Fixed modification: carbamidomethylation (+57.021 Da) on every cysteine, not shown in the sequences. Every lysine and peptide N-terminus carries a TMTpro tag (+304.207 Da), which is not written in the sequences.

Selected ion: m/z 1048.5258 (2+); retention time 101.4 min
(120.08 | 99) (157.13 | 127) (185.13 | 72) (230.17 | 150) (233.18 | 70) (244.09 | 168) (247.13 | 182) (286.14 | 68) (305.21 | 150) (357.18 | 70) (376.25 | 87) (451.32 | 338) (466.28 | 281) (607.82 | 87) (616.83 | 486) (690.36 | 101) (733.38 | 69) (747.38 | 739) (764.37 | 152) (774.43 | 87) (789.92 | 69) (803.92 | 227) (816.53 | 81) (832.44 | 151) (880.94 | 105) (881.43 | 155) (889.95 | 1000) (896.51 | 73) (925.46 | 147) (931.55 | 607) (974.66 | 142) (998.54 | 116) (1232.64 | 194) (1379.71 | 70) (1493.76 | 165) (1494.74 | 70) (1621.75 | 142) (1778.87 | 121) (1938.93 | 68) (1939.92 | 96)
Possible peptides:
1. RLLEDGEDFNLGDALD, 0.99
Mods: only the fixed ones | Cleavages seen: 9 of 15 | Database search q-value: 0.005 | From protein: Keratin, type I cytoskeletal 18 (KRT18, P05783) | Neutral mass: 2095.037 Da | Stretches of unproven order: R1-E4, G6-D8, L15-D16
Identified fragments: 120.08 is imm. F, 157.13 is int. AL-CO, 185.13 is int. AL, 244.09 is int. GDA, 247.13 is y2, 286.14 is int. LGD, 305.21 is intact tag, 357.18 is int. LGDA, 607.82 is b8-H2O(2+), 616.83 is b8(2+), 690.36 is b9(2+), 747.38 is b10(2+), 803.92 is b11(2+), 816.53 is b4, 832.44 is b12(2+), 880.94 is b13-H2O(2+), 881.43 is b13-NH3(2+), 889.95 is b13(2+), 925.46 is b14(2+), 931.55 is b5, 1232.64 is b8, 1379.71 is b9, 1493.76 is b10

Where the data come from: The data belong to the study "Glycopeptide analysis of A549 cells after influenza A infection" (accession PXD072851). Sample details: organism: Homo sapiens; influenza A virus; strain: A549; material: cells; fraction: F14. Enzyme: trypsin. Fragmentation by HCD.